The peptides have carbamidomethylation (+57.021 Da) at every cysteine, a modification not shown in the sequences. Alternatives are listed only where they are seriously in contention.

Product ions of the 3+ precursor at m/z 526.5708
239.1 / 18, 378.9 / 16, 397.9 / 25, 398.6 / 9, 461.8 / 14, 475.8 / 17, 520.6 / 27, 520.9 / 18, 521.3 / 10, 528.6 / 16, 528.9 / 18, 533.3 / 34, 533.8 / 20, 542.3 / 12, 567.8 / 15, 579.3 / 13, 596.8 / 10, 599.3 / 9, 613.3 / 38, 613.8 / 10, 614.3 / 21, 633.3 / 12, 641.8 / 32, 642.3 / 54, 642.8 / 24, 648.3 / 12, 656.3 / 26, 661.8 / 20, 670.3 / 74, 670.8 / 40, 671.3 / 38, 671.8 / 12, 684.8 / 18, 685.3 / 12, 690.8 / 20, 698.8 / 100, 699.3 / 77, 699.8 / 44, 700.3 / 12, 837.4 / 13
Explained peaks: y2 at 239.1, b7 at 837.4, b8++ at 475.8, b9++ at 533.3, b10++ at 613.3, b11++ at 641.8, b12++ at 670.3, b13++ at 698.8, p-H2O+++ at 520.6
First choice: TVKHEQNIDCGGGY
Chance of being right: 99%
Close rivals: none found
Modified residues: only the fixed ones | Theoretical neutral mass: 1576.6940 Da | Matched intensity: 35% | Bonds covered: 7 of 13 | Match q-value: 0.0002 | Source protein: Calreticulin (CALR, P27797) | Residues: 96-109 | Species: Homo sapiens | Residues whose order the peaks leave open: T1-N7

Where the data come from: Sample: Homo sapiens. Retina homogenised, reduced/alkylated, in-solution digestion with trypsin, chymotrypsin or LysC+AspN; Evosep One C18 (30 samples/day), timsTOF Pro 2, positive mode dda-PASEF. Conditions of this sample: material: neural retina; clinical group: healthy (no visual impairment). Proteolysis was carried out with chymotrypsin. Spectra were acquired on timsTOF Pro 2. Fragment masses are of low resolution, good to about 0.5 m/z.